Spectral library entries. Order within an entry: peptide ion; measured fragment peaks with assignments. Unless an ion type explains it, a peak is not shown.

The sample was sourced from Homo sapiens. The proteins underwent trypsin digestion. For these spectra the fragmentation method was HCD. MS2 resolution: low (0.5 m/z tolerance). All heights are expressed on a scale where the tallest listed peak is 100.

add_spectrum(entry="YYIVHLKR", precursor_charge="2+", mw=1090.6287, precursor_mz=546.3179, mz=[277.24, 286.20, 299.21, 303.25, 327.17, 383.36, 399.33, 416.40, 417.32, 440.27, 464.92, 536.37, 537.34, 553.44, 554.41, 635.43, 652.51, 653.51, 676.35, 748.54, 765.58, 766.54, 789.47, 928.66, 929.70], rel=[20, 3, 100, 10, 83, 15, 2, 21, 1, 14, 13, 6, 1, 73, 4, 5, 90, 7, 3, 5, 96, 7, 2, 21, 2], annotation=["y4^2", "y2-17", "a2", "y2", "b2", "y6^2", "y3-17", "y3", "y3 isotope", "b3", "y7^2", "y4-17", "y4-17 isotope", "y4", "y4 isotope", "y5-17", "y5", "y5 isotope", "b5", "y6-17", "y6", "y6 isotope", "b6", "y7", "y7 isotope"])
ID confidence: fairly high, 90%

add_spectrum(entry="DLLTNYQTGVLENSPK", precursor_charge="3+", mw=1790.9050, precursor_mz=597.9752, mz=[201.16, 229.15, 244.17, 331.22, 342.22, 445.25, 539.33, 574.38, 687.43, 688.31, 720.43, 786.44, 843.54, 844.52, 944.55, 945.51], rel=[100, 39, 23, 14, 11, 21, 9, 28, 54, 17, 10, 12, 33, 11, 29, 8], annotation=["a2", "b2", "y2", "y3", "b3", "y4", "b5-18", "y5", "y6", "y6 isotope", "b6", "y7", "y8", "y8 isotope", "y9", "y9 isotope"])
ID confidence: high, 99%

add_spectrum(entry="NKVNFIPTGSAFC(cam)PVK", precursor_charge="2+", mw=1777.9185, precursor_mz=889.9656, mz=[225.18, 226.14, 243.15, 314.18, 324.18, 325.26, 342.25, 439.22, 456.36, 503.30, 575.42, 585.35, 586.31, 603.42, 699.49, 700.32, 716.38, 721.41, 722.35, 1063.60, 1176.68], rel=[17, 57, 56, 18, 22, 26, 65, 15, 25, 33, 13, 13, 13, 22, 28, 14, 12, 23, 10, 100, 12], annotation=["b2-18", "b2-17", "b2", "a3", "b3-18", "b3-17 or y3-18", "b3", "b4-17", "b4", "y4", "a5", "b5-18", "b5-17", "b5", "b6-17", "b6-17 isotope", "b6", "y6", "y6 isotope", "y10", "y11"])
ID confidence: high, 99%

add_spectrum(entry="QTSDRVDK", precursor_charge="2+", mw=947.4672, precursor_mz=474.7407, mz=[202.23, 212.11, 230.27, 361.26, 414.22, 432.20, 517.43, 632.38, 719.40, 785.47, 820.43, 821.40], rel=[7, 13, 20, 13, 7, 9, 8, 10, 71, 18, 100, 16], annotation=["a2", "b2-18", "b2", "y3", "b4-18", "b4", "y4", "y5", "y6", "b7-17", "y7", "y7 isotope"])
ID confidence: high, 99%